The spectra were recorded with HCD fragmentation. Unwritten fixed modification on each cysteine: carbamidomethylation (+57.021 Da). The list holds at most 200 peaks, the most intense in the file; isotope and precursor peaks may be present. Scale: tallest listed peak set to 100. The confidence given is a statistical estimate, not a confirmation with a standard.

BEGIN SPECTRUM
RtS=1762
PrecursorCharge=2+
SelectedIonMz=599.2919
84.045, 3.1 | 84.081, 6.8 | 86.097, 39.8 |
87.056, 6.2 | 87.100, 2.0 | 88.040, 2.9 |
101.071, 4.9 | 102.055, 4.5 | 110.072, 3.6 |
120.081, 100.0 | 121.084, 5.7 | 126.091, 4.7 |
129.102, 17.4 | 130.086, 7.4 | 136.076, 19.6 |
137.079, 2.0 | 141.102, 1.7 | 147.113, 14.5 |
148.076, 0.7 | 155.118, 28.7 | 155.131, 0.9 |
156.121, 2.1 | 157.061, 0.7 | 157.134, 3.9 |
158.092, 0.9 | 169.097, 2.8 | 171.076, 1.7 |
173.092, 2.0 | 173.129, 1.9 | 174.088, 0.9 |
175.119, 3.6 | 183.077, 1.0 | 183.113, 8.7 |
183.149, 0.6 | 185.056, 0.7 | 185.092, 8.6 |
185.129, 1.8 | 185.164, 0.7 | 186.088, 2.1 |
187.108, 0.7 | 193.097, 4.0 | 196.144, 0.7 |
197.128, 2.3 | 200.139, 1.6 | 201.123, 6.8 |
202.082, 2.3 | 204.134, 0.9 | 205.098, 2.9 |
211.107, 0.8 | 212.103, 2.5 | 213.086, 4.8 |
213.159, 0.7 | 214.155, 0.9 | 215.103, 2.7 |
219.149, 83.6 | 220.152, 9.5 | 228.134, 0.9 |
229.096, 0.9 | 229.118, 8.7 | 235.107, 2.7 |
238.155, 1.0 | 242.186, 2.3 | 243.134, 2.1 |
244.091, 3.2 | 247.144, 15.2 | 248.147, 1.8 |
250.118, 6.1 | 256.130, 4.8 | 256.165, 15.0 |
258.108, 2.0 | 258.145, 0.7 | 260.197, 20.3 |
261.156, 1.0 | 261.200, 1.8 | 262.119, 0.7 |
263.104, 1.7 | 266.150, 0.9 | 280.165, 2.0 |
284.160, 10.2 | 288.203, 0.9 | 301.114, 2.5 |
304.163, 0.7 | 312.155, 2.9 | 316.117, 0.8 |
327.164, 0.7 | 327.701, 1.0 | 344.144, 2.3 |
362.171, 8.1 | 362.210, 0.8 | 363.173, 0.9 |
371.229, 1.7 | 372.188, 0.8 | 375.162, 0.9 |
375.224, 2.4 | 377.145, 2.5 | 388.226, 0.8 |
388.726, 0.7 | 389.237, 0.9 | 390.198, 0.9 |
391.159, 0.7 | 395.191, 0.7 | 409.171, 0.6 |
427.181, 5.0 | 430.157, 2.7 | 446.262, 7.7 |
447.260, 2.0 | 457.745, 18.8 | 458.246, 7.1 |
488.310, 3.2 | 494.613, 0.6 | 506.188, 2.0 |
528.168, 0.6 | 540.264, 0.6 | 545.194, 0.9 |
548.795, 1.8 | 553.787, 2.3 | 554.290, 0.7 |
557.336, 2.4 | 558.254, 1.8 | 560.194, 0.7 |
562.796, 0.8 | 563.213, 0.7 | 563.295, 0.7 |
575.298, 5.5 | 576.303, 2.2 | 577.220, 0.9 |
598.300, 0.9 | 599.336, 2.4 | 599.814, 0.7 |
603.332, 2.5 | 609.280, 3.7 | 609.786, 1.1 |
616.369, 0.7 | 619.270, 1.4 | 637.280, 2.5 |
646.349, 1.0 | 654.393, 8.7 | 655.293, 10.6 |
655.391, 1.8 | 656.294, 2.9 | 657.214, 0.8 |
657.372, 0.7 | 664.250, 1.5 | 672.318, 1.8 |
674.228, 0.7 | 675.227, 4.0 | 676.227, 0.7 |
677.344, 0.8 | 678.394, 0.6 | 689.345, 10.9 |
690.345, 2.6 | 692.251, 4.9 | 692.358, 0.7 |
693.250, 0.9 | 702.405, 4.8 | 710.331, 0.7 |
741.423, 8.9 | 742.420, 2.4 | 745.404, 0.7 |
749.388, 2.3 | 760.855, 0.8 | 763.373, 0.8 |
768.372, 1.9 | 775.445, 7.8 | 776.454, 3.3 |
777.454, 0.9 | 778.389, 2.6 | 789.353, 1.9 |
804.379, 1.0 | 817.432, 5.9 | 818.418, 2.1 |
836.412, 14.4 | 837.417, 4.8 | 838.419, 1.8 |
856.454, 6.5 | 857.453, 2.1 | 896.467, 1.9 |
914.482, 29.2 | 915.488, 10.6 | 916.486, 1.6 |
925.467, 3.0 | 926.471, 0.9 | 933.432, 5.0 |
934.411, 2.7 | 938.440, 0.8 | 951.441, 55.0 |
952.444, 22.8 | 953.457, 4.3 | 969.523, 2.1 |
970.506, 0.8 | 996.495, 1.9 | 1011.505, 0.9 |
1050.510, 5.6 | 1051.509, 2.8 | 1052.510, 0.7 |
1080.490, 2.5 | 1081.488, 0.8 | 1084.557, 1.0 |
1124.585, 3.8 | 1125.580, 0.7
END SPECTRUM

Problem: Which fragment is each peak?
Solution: 147.11: y1; 260.20: y2; 389.24: y3; 446.26: y4; 575.30: y5; 689.35: y6; 836.41: y7; 951.44: y8; 1050.51: y9; 247.14: b2; 362.17: b3; 129.10: y1-H2O; 130.09: y1-NH3; 242.19: y2-H2O; 371.23: y3-H2O; 672.32: y6-NH3; 933.43: y8-H2O; 934.41: y8-NH3; 219.15: a2; 187.11: int(VD-CO); 215.10: int(VD); 235.11: int(DF-CO); 243.13: int(EI); 244.09: int(NE); 262.12: int(FN); 263.10: int(DF); 301.11: int(NEG); 377.15: int(DFN); 391.16: int(FNE); 430.16: int(NEGE); 506.19: int(DFNE); 84.05: imm. E-H2O; 84.08: imm. K-NH3; 86.10: imm. L/I; 87.06: imm. N; 88.04: imm. D; 102.06: imm. E; 120.08: imm. F; 87.10: imm. L/I+i; 121.08: imm. F+i; 220.15: a2+i; 248.15: b2+i; 261.20: y2+i; 363.17: b3+i; 576.30: y5+i; 690.35: y6+i; 837.42: y7+i; 838.42: y7+2i; 952.44: y8+i; 1051.51: y9+i; 1052.51: y9+2i

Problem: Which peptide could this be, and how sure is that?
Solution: FVDFNEGEIK [very high]